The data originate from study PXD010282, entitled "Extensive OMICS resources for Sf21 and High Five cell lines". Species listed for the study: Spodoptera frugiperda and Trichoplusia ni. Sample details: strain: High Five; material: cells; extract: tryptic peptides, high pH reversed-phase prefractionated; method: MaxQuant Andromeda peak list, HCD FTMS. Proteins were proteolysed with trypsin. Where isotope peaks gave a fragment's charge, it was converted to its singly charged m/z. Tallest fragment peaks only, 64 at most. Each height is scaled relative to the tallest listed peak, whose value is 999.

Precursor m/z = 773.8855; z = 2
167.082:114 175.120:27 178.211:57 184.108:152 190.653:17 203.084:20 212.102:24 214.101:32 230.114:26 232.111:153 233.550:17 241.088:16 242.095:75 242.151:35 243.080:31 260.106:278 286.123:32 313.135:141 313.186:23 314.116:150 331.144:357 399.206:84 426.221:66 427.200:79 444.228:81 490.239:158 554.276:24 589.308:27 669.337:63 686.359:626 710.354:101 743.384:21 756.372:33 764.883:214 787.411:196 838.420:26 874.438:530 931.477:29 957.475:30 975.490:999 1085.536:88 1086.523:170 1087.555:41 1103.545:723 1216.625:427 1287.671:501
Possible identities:
* QMALQTSTPVSNNR [firm]
PTMs: none | Calculated monoisotopic mass: 1545.7569 Da | Explained intensity: 89% | Cleavages seen: 10 of 13 | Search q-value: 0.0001 | Protein match: Endoplasmic reticulum junction formation protein lunapark (LOC113504342, A0A7E5WNT7) | Residues: 180-193 | Taxon: Trichoplusia ni
Annotated peaks: 175.120 y1 +R; 490.239 y4 +SNN; 589.308 y5 +V; 686.359 y6 +P; 787.411 y7 +T; 874.438 y8 +S; 975.490 y9 +T; 1103.545 y10 +Q; 1216.625 y11 +L; 1287.671 y12 +A; 260.106 b2 +QM; 331.144 b3 +A; 444.228 b4 +L; 669.337 y6-NH3; 957.475 y9-H2O; 1085.536 y10-H2O; 1086.523 y10-NH3; 242.095 b2-H2O; 243.080 b2-NH3; 313.135 b3-H2O; 314.116 b3-NH3; 426.221 b4-H2O; 427.200 b4-NH3; 554.276 b5-H2O; 232.111 a2; 764.883 precursor-H2O(2+); 203.084 internal-MA; 212.102 internal-QT-H2O; 230.114 internal-QT; 242.151 internal-LQ; 313.186 internal-ALQ